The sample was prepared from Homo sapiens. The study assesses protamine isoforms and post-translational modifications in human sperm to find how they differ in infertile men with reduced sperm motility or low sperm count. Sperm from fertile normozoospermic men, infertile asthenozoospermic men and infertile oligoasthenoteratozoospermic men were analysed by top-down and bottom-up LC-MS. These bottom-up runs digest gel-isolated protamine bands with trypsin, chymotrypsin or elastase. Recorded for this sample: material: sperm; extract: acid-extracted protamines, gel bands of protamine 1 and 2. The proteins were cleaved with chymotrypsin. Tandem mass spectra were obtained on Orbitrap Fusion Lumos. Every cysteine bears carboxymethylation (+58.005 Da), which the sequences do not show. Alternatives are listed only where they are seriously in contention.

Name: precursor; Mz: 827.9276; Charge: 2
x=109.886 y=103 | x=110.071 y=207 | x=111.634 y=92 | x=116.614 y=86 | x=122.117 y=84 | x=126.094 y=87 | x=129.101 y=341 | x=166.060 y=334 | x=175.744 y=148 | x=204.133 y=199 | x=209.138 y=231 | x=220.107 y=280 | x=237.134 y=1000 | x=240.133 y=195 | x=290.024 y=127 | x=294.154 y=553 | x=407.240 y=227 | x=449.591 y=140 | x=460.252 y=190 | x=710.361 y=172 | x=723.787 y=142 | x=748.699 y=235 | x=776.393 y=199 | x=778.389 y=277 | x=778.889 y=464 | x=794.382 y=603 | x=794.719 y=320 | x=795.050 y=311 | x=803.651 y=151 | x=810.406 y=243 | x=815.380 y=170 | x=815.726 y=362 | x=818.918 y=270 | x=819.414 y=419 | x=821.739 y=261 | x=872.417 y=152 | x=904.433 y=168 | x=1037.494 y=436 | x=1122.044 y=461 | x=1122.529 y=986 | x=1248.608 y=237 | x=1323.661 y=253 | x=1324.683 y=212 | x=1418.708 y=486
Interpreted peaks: b2 = 237.13; b3 = 294.15; y15 = 1418.71; y16(2+) 13C = 778.89; p-NH3(2+) = 819.41; y16(2+) = 778.39; p-H2O(2+) = 818.92; b14 = 1323.66; y13 = 1248.61; a2 = 209.14; b4 = 407.24; imm(H) = 110.07; y9 = 776.39; y2 = 204.13; y5 = 460.25; y10 = 904.43
Candidate peptides:
1) VHGLSKEQASASGAQKG (prob. 99%)
Modified residues: none; Theoretical neutral mass: 1653.8434 Da; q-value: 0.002; Source protein: Semenogelin-2 (SEMG2, Q02383); Protein positions: 168-184; Protein's organism: Homo sapiens; Residues the ladder does not order: S5-E7, A9-S12, G13-A14, K16-G17